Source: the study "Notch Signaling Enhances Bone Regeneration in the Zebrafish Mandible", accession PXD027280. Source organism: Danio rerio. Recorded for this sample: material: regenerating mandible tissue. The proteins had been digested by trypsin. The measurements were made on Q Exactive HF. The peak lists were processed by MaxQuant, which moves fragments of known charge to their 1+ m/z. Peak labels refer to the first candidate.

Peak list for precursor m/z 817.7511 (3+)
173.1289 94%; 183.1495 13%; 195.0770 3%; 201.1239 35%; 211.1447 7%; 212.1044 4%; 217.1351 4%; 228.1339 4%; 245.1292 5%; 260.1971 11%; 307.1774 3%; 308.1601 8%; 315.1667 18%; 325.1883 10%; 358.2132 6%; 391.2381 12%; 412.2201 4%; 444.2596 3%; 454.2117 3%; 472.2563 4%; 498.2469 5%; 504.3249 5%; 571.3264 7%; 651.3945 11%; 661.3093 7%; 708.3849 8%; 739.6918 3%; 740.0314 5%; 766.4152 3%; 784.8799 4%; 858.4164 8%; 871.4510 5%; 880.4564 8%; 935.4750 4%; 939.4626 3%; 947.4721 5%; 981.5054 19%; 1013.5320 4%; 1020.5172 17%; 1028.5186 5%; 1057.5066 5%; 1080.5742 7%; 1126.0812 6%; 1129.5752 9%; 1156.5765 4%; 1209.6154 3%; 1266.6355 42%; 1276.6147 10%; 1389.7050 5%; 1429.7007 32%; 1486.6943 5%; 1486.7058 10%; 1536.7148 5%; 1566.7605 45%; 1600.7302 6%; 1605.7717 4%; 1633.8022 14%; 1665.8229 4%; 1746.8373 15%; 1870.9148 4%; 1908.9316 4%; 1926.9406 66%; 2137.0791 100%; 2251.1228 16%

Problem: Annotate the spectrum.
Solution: 2137.0791: y19, 173.1289: a2, 1926.9406: y17, 1566.7605: y13, 1266.6355: y11, 201.1239: b2, 1429.7007: y12, 981.5054: y8, 315.1667: b3, 1020.5172: y18²⁺, 2251.1228: y20, 183.1495: internal PL-CO, 391.2381: y3, 260.1971: y2, 651.3945: y5, 325.1883: internal INP, 880.4564: y7, 1080.5742: y9, 571.3264: internal PLGGFV, 211.1447: internal PL, 358.2132: internal LML, 504.3249: y4, 212.1044: internal NP, 472.2563: internal PLGGF, 228.1339: internal IN, 935.4750: y16²⁺, 1665.8229: y14, 412.2201: b4, 1908.9316: y17-H2O, 1209.6154: y10, 766.4152: y6

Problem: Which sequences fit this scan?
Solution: SINPLGGFVHYGEVTNDFLMLK
Assignment confidence: 0.99